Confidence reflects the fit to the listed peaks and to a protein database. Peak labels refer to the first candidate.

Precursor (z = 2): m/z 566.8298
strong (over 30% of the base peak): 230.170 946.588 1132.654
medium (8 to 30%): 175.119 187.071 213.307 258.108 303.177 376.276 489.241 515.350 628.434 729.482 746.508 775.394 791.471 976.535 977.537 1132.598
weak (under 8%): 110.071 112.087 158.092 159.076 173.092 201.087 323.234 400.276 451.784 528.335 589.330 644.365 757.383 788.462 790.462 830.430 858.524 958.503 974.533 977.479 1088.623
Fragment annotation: {"376.276": "y1 +K[TMT6plex]", "746.508": "y4 +TLR", "946.588": "y6 +AE", "187.071": "b2 +AD", "258.108": "b3 +A", "757.383": "b7", "515.350": "y2-NH3", "628.434": "y3-NH3", "729.482": "y4-NH3", "858.524": "y5-NH3", "159.076": "a2", "1132.654": "parent", "112.087": "imm. R-NH3", "230.170": "whole tag"}
Peptide call: ADAETLRK[TMT6plex]
Certainty: 90%
Also possible: none
Mods: a TMT 6/10/11-plex tag on K8; Elemental formula: C45[13C]4H86N13[15N]O16; Calculated monoisotopic mass: 1131.6451 Da; Precursor error: -0.0 ppm; Cleavages seen: 4 of 7; Precursor neutral mass: 1131.645 Da; Order not shown by the fragments: A1-D2, T5-R7

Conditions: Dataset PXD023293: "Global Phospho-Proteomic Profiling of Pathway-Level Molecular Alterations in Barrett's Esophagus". The sample was sourced from Homo sapiens. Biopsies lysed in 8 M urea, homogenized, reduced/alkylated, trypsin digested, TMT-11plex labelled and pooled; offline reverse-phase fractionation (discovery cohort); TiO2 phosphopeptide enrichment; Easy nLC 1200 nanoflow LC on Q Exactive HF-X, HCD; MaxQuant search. Sample conditions: material: esophageal biopsy; multiplexed: Barrett's esophagus, paired adjacent normal and non-Barrett's control biopsies. Digested with trypsin. The peptides were measured on Q Exactive HF-X. Fragment m/z values are singly charged equivalents where a charge could be assigned, and as recorded otherwise.